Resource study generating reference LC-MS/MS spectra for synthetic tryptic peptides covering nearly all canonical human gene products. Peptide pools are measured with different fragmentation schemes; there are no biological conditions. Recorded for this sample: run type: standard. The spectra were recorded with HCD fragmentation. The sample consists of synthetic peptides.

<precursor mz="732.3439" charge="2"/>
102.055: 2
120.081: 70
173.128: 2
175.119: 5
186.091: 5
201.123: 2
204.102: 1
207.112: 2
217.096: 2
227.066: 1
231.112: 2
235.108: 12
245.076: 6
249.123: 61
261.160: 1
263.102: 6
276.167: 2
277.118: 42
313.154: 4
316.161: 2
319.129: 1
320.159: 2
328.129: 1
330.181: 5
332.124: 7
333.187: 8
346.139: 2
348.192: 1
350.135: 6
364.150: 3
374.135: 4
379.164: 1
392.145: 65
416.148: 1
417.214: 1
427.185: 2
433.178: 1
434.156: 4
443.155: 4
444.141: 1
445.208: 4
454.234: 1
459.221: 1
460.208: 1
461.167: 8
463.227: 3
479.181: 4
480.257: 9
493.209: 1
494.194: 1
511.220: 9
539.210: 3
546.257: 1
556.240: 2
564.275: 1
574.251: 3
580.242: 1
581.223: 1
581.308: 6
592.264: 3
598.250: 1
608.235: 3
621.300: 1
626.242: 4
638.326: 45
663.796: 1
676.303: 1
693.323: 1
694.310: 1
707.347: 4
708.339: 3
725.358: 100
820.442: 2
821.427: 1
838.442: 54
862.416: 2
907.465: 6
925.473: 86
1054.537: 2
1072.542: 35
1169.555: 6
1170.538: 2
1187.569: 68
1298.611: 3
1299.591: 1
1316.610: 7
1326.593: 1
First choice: FEDFSLSGTFGTR 99%
Mods: none; Formula: C66H94N16O22; Calculated monoisotopic mass: 1462.6729 Da; Explained intensity: 90%; Neutral mass: 1462.673 Da
Assignments: y1 at 175.12, y2 at 276.17, y3 at 333.19, y4 at 480.26, y5 at 581.31, y6 at 638.33, y7 at 725.36, y8 at 838.44, y9 at 925.47, y10 at 1072.54, y11 at 1187.57, y12 at 1316.61, b2 at 277.12, b3 at 392.15, b4 at 539.21, b5 at 626.24, y3-NH3 at 316.16, y4-NH3 at 463.23, y5-NH3 at 564.28, y6-NH3 at 621.30, y7-H2O at 707.35, y9-H2O at 907.47, y9-H2O++ at 454.23, y10-H2O at 1054.54, y11-H2O at 1169.56, y11-NH3 at 1170.54, y12-H2O at 1298.61, y12-NH3 at 1299.59, b3-H2O at 374.14, b5-H2O at 608.24, a2 at 249.12, a3 at 364.15, a4 at 511.22, a5 at 598.25, int SL-CO at 173.13, int SL at 201.12, int FS-CO at 207.11, int FS-H2O at 217.10, int ED-H2O at 227.07, int FS at 235.11, int ED at 245.08, int DF at 263.10, int FSL-H2O at 330.18, int DFS-H2O at 332.12, int FSL at 348.19, int DFS at 350.14, immonium E at 102.06, immonium F at 120.08